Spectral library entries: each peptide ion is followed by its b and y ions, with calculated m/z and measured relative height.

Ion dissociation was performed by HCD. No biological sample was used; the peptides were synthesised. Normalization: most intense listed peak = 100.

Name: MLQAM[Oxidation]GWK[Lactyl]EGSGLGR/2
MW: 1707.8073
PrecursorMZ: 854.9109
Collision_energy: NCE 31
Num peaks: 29
175.119 61 y1
232.140 51 y2
245.132 28 b2
338.175 3 y7²⁺
345.224 8 y3
373.190 65 b3
402.246 25 y4
438.233 1 y8²⁺
444.228 28 b4
489.278 17 y5
546.299 78 y6
559.783 5 y10²⁺
582.265 2 b9²⁺
591.263 8 b5
610.776 2 b10²⁺
633.301 12 y11²⁺
648.284 7 b6
668.819 11 y12²⁺
675.342 50 y7
732.849 1 y13²⁺
834.364 6 b7
875.458 78 y8
1034.480 7 b8
1061.537 23 y9
1118.559 100 y10
1163.522 6 b9
1265.594 34 y11
1307.576 1 b11
1336.631 29 y12

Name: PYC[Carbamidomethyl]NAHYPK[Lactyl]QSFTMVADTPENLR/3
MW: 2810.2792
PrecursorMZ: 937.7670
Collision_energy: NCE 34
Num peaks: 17
175.119 28 y1
261.123 13 b2
288.203 11 y2
314.674 3 y5²⁺
402.246 14 y3
531.289 4 y4
628.341 40 y5
729.389 89 y6
844.416 52 y7
915.453 100 y8
1014.521 67 y9
1145.562 45 y10
1246.610 46 y11
1393.678 10 y12
1480.710 14 y13
1608.769 3 y14
1905.938 3 y16

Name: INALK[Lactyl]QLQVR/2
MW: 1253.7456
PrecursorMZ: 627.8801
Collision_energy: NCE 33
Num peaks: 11
175.119 74 y1
228.134 55 b2
274.187 9 y2
299.171 64 b3
402.246 26 y3
515.330 37 y4
643.389 63 y5
843.505 100 y6
956.589 47 y7
1027.626 71 y8
1141.669 20 y9

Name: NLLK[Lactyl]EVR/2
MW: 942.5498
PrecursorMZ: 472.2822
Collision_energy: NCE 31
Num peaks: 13
175.119 55 y1
228.134 50 b2
274.187 19 y2
302.177 5 y4²⁺
341.218 15 b3
358.719 22 y5²⁺
385.226 3 b6²⁺
403.230 19 y3
415.261 7 y6²⁺
603.346 85 y4
670.377 5 b5
716.430 100 y5
829.514 3 y6

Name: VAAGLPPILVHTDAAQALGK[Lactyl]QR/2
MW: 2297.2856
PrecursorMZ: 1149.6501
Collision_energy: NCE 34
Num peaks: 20
171.113 13 b2
175.119 70 y1
242.150 11 b3
299.171 26 b4
560.315 7 y4
673.399 12 y5
744.436 9 y6
895.500 13 y16²⁺
943.532 9 y8
944.026 100 y17²⁺
1000.568 13 y18²⁺
1014.569 56 y9
1129.596 23 y10
1230.644 40 y11
1367.703 83 y12
1466.771 43 y13
1579.855 26 y14
1692.939 9 y15
1789.992 22 y16
1887.045 40 y17

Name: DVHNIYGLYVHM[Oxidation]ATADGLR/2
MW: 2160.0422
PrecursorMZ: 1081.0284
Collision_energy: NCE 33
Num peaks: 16
175.119 29 y1
345.224 80 y3
352.162 68 b3
460.251 12 y4
466.204 100 b4
579.289 46 b5
703.373 11 y7
742.352 10 b6
799.373 12 b7
912.457 13 b8
1075.521 14 b9
1249.599 10 y11
1362.683 8 y12
1419.705 18 y13
1582.768 27 y14
1695.852 9 y15

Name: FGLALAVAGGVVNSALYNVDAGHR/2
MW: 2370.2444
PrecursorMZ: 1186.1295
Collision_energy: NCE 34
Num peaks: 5
175.119 100 y1
318.181 32 b3
502.302 29 b5
1316.634 34 y12
1699.851 52 y17

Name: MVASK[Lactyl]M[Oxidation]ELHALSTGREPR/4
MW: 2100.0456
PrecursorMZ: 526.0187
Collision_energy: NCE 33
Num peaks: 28
175.119 38 y1
231.116 39 b2
272.172 100 y2
302.153 5 b3
375.204 3 y10³⁺
389.185 3 b4
401.214 3 y3
401.712 9 y7²⁺
412.898 4 y11³⁺
458.254 6 y8²⁺
493.773 26 y9²⁺
504.924 5 y13³⁺
562.302 51 y10²⁺
571.630 22 y14³⁺
589.301 4 b5
600.640 38 y15³⁺
618.844 33 y11²⁺
624.320 33 y16³⁺
650.325 11 b11²⁺
657.342 4 y17³⁺
683.365 68 y12²⁺
715.385 7 y6
756.883 62 y13²⁺
802.417 3 y7
856.941 16 y14²⁺
900.457 11 y15²⁺
935.976 5 y16²⁺
986.538 3 y9